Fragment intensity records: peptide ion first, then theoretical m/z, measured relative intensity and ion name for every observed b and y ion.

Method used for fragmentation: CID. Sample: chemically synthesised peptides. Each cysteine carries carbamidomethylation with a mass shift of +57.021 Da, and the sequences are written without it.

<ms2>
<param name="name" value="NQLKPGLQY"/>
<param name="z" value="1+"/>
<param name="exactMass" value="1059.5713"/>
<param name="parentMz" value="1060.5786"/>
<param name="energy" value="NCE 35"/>
<Mz>946.54 879.50 818.48 751.45 705.39 638.36 581.34 577.30 484.29 356.19</Mz>
<i>2 27 15 12 39 2 2 100 4 26</i>
<ann>"y8" "b8" "y7" "b7" "y6" "b6" "b5" "y5" "b4" "b3"</ann>
</ms2>

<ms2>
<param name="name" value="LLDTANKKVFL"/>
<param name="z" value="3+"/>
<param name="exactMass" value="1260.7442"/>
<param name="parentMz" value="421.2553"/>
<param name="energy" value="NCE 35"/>
<Mz>574.84 565.83 518.30 460.78 410.26 342.20 279.17 227.18</Mz>
<i>100 6 74 13 1 2 2 13</i>
<ann>"y10++" "b10++" "y9++" "y8++" "y7++" "b3" "y2" "b2"</ann>
</ms2>

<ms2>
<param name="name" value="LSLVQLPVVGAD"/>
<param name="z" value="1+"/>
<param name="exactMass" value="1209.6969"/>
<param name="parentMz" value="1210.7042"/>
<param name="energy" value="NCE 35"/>
<Mz>1077.67 1010.59 1006.63 949.61 897.50 850.54 798.44 751.47 670.38 654.42 557.29 541.33 361.17</Mz>
<i>59 2 23 100 4 31 12 2 20 19 65 5 2</i>
<ann>"b11" "y10" "b10" "b9" "y9" "b8" "y8" "b7" "y7" "b6" "y6" "b5" "y4"</ann>
</ms2>

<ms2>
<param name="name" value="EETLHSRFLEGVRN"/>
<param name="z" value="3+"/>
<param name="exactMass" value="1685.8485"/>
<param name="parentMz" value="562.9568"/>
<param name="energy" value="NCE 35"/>
<Mz>834.45 779.41 777.90 714.89 697.32 687.38 664.37 621.81 610.28 607.82 574.29 557.29 539.29 500.75 495.78 473.22 445.25 427.21 388.23 360.14 289.16 259.09</Mz>
<i>4 3 1 42 1 7 18 7 6 100 21 68 46 6 10 2 19 7 2 2 1 2</i>
<ann>"y7" "y13++" "b13++" "y12++" "b6" "y6" "y11++" "b10++" "b5" "y10++" "y5" "b9++" "y9++" "b8++" "y8++" "b4" "y4" "b7++" "y3" "b3" "y2" "b2"</ann>
</ms2>

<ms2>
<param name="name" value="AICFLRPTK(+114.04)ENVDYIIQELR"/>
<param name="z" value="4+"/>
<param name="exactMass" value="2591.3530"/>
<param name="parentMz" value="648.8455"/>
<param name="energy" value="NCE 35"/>
<Mz>1153.09 1049.56 1024.54 959.51 934.54 916.48 911.45 867.95 858.47 829.92 806.75 803.42 772.41 771.47 769.06 761.41 750.07 726.05 722.87 701.05 683.36 663.36 658.39 631.84 611.32 607.97 605.31 601.33 578.97 574.82 553.62 545.30 492.23 467.77 417.25 386.24 381.21 345.16 329.70 288.20 273.16</Mz>
<i>2 2 7 5 3 5 25 1 2 14 2 100 9 7 1 5 12 5 2 3 5 2 45 2 1 11 3 2 2 3 3 47 2 3 13 3 5 4 10 7 2</i>
<ann>"b18++" "y8" "b16++" "b8" "y7" "y14++" "b14++" "y13++" "b7" "b13++" "b19+++" "y18+++" "b12++" "y6" "b18+++" "b6" "y17+++" "b17+++" "b11++" "y16+++" "b16+++" "y15+++" "y5" "y10++" "y14+++" "b14+++" "b5" "b9++" "y13+++" "y9++" "b13+++" "y4" "b4" "y7++" "y3" "y6++" "b6++" "b3" "y5++" "y2" "y4++"</ann>
</ms2>

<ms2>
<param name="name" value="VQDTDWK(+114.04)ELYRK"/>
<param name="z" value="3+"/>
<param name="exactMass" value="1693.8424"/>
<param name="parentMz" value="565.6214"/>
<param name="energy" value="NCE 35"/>
<Mz>798.39 734.36 708.40 676.85 568.81 228.13</Mz>
<i>9 100 1 5 1 5</i>
<ann>"y11++" "y10++" "y5" "y9++" "y7++" "b2"</ann>
</ms2>

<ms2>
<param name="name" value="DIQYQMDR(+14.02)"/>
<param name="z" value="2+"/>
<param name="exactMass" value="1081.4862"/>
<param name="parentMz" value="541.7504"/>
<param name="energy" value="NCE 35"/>
<Mz>894.37 854.38 779.34 726.32 648.30 563.26 520.24 484.24 435.20 427.69 357.18 304.16 282.13 229.12 189.13</Mz>
<i>11 50 8 97 12 35 32 28 31 100 38 13 1 22 13</i>
<ann>"b7" "y6" "b6" "y5" "b5" "y4" "b4" "y7++" "y3" "y6++" "b3" "y2" "y4++" "b2" "y1"</ann>
</ms2>

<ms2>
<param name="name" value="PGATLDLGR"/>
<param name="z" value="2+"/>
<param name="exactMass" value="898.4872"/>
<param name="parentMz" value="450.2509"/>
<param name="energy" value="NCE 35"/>
<Mz>802.44 745.42 725.38 674.38 668.36 573.34 555.28 460.25 440.25 345.22 327.17 232.14 226.12 175.12 155.08</Mz>
<i>75 57 2 71 2 65 58 57 16 100 19 11 35 4 26</i>
<ann>"y8" "y7" "b8" "y6" "b7" "y5" "b6" "y4" "b5" "y3" "b4" "y2" "b3" "y1" "b2"</ann>
</ms2>

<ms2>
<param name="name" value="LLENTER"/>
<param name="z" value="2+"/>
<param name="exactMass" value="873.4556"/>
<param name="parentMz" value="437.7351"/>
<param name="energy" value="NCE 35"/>
<Mz>761.38 648.29 519.25 470.26 405.21 381.19 356.22 304.16 227.18 175.12</Mz>
<i>7 100 14 1 3 3 6 2 31 2</i>
<ann>"y6" "y5" "y4" "b4" "y3" "y6++" "b3" "y2" "b2" "y1"</ann>
</ms2>

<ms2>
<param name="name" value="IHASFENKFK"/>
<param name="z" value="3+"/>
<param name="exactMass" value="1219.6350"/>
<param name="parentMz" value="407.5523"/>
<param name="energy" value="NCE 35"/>
<Mz>899.46 812.43 685.33 665.36 556.29 554.28 537.77 536.32 485.75 450.23 422.28 400.19 343.17 322.19 294.18 268.66 251.15 205.11 147.11</Mz>
<i>1 2 8 3 6 24 6 11 100 5 2 5 2 3 5 20 25 1 2</i>
<ann>"y7" "y6" "b6" "y5" "b5" "y9++" "b9++" "y4" "y8++" "y7++" "y3" "b7++" "b6++" "b3" "y2" "y4++" "b2" "b4++" "y1"</ann>
</ms2>

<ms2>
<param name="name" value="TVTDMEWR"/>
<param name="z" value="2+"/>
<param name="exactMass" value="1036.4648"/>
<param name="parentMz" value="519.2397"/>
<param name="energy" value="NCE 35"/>
<Mz>863.36 837.36 736.31 677.28 621.28 548.24 490.24 468.72 419.18 417.20 361.20 302.17 201.12 175.12</Mz>
<i>2 100 9 3 4 2 8 2 9 2 6 3 22 1</i>
<ann>"b7" "y6" "y5" "b6" "y4" "b5" "y3" "y7++" "y6++" "b4" "y2" "b3" "b2" "y1"</ann>
</ms2>

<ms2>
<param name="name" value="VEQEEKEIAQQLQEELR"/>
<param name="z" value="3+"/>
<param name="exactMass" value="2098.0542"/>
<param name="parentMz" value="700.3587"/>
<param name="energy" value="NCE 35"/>
<Mz>1425.72 1312.64 1184.58 1114.59 1056.52 1043.55 1000.50 985.48 962.98 935.98 915.49 906.44 872.40 841.92 807.43 787.43 777.39 743.36 713.36 678.86 674.35 656.82 615.26 614.34 592.79 557.80 546.29 528.76 522.28 493.25 486.22 458.25 436.70 417.25 394.22 372.18 357.18 337.68 288.20 229.12</Mz>
<i>3 6 12 8 31 17 2 46 68 8 39 55 24 29 9 59 29 11 60 6 100 76 5 19 23 27 58 40 21 22 2 8 2 25 7 2 5 2 19 3</i>
<ann>"b12" "b11" "b10" "y9" "b9" "y8" "y16++" "b8" "b16++" "y15++" "y7" "b15++" "b7" "b14++" "y13++" "y6" "b13++" "b6" "b12++" "y11++" "y5" "b11++" "b5" "y10++" "b10++" "y9++" "y4" "b9++" "y8++" "b8++" "b4" "y7++" "b7++" "y3" "y6++" "b6++" "b3" "y5++" "y2" "b2"</ann>
</ms2>

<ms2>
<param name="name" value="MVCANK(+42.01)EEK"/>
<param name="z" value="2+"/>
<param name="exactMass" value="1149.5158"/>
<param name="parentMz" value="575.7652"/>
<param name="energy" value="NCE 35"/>
<Mz>1019.48 1004.42 920.41 875.38 760.38 746.33 689.35 510.24 462.18 460.71 405.20 391.15 345.18 276.16 231.12</Mz>
<i>5 8 100 6 36 4 19 16 5 84 4 19 2 4 19</i>
<ann>"y8" "b8" "y7" "b7" "y6" "b6" "y5" "y8++" "b4" "y7++" "y3" "b3" "y5++" "y2" "b2"</ann>
</ms2>

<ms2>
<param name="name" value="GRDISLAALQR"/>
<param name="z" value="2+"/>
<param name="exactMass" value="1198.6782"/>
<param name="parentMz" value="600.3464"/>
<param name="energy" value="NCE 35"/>
<Mz>1025.57 986.56 897.52 871.54 784.43 758.45 713.39 671.42 642.36 571.84 558.34 529.27 513.29 493.79 487.30 449.26 442.24 436.27 416.26 392.72 379.73 357.20 329.16 303.18 265.14 214.13 175.12</Mz>
<i>81 94 62 100 75 97 37 41 13 24 57 9 4 1 41 3 10 3 15 9 1 3 51 10 1 19 16</i>
<ann>"b10" "y9" "b9" "y8" "b8" "y7" "b7" "y6" "b6" "y10++" "y5" "b5" "b10++" "y9++" "y4" "b9++" "b4" "y8++" "y3" "b8++" "y7++" "b7++" "b3" "y2" "b5++" "b2" "y1"</ann>
</ms2>